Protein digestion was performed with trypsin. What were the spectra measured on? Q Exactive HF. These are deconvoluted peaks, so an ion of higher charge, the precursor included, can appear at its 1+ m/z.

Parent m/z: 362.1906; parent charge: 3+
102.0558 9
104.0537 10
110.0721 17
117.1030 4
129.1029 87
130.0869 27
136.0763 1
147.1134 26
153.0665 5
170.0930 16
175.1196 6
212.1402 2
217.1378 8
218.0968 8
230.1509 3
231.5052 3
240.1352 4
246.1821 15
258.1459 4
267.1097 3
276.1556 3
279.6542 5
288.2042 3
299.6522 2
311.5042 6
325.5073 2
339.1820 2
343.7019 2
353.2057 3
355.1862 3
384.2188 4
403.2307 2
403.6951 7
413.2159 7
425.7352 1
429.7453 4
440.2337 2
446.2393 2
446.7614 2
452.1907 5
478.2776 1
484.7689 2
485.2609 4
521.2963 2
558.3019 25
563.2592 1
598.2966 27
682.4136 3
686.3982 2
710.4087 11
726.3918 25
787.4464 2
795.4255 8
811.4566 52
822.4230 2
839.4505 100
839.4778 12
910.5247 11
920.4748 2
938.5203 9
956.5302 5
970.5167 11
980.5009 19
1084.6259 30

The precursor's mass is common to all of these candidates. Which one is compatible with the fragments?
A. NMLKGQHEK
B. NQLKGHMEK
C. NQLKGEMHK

A, that is, NMLKGQHEK. Tally of matched b and y ions: 8 for A, 3 for B and 2 for C.

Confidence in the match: 99%
What each peak is: 129.1029 y(1)-H2O; 130.0869 y(1)-NH3; 598.2966 y(5); 147.1134 y(1); 726.3918 y(6); 110.0721 immonium H; 839.4778 y(7); 970.5167 y(8); 104.0537 immonium M; 102.0558 immonium E; 218.0968 a(2); 413.2159 y(3); 452.1907 int GQHE; 258.1459 y(2)-H2O; 355.1862 y(6)-NH3(2+); 276.1556 y(2); 299.6522 y(5)(2+)